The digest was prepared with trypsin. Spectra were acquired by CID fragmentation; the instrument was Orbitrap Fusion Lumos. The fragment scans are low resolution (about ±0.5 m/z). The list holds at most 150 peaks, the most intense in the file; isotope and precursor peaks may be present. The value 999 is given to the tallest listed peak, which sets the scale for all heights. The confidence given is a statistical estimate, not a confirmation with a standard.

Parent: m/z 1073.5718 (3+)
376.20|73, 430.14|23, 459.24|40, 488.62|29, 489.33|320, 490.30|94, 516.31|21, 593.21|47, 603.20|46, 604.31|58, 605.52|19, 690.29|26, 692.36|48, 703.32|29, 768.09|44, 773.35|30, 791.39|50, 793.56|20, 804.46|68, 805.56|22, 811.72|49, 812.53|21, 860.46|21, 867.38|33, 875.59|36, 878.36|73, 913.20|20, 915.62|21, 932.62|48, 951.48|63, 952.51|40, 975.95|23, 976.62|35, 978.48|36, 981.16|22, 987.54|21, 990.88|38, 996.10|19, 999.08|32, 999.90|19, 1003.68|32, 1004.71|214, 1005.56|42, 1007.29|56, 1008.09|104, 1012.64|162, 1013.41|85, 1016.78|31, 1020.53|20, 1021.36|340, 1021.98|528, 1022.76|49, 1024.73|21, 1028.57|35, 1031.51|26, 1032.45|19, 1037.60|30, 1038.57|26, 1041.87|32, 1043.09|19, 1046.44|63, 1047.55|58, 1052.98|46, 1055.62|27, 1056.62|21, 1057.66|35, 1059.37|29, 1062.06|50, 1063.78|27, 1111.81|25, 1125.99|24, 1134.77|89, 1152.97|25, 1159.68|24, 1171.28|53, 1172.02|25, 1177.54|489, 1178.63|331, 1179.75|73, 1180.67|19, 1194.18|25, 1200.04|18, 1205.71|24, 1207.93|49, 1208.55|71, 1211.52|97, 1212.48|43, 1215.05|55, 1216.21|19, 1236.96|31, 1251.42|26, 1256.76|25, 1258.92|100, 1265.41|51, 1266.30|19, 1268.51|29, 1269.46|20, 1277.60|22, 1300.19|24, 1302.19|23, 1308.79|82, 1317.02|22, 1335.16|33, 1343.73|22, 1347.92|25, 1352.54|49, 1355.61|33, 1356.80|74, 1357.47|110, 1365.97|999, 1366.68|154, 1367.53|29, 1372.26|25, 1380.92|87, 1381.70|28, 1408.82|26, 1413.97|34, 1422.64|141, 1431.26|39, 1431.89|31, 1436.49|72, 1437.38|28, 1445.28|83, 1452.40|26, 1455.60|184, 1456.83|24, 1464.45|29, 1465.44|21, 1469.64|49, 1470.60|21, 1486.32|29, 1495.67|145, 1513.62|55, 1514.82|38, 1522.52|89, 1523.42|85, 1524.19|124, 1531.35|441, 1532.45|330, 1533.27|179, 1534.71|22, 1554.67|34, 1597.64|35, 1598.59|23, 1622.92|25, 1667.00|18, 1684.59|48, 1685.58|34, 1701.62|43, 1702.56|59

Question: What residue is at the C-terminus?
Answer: K, lysine.

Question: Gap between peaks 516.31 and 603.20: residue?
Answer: For a gap of 86.89, the match is serine (S), with residue mass 87.03.

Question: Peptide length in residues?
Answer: Peptide length = 23 residues.

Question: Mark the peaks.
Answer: 376.20 y1, 489.33 y2, 604.31 y3, 703.32 y4, 804.46 y5, 951.48 y6, 1177.54 y8, 1004.71 y14²⁺, 1308.79 y19²⁺, 1380.92 y21²⁺, 459.24 b2, 516.31 b3, 603.20 b4, 690.29 b5, 791.39 b6, 878.36 b7, 1211.52 b9, 1268.51 b10, 1355.61 b11, 1469.64 b12, 1597.64 b13, 1021.98 b15²⁺, 1134.77 b17²⁺, 1258.92 b19²⁺, 1365.97 b21²⁺, 1422.64 b22²⁺, 1012.64 b15-H2O²⁺, 490.30 y2 13C, 805.56 y5 13C, 952.51 y6 13C, 1178.63 y8 13C, 1212.48 b9 13C, 1269.46 b10 13C, 1470.60 b12 13C, 1598.59 b13 13C

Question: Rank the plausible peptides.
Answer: [+229.1629]-TQGSSTSWFGSNQSK[+229.1629]PEFTVDLK[+229.1629]
Assignment confidence: almost certain
Other candidates: -

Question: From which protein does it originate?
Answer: Rho GTPase-activating protein 12 (ARHGAP12, Q8IWW6), residues 503 to 525.

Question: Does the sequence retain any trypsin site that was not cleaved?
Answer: Missed cleavages: none.

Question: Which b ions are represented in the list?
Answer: b2, b3, b4, b5, b6, b7, b9, b10, b11, b12, b13, b15, b17, b19, b21 and b22.

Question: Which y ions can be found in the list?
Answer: y1, y2, y3, y4, y5, y6, y8, y14, y19 and y21.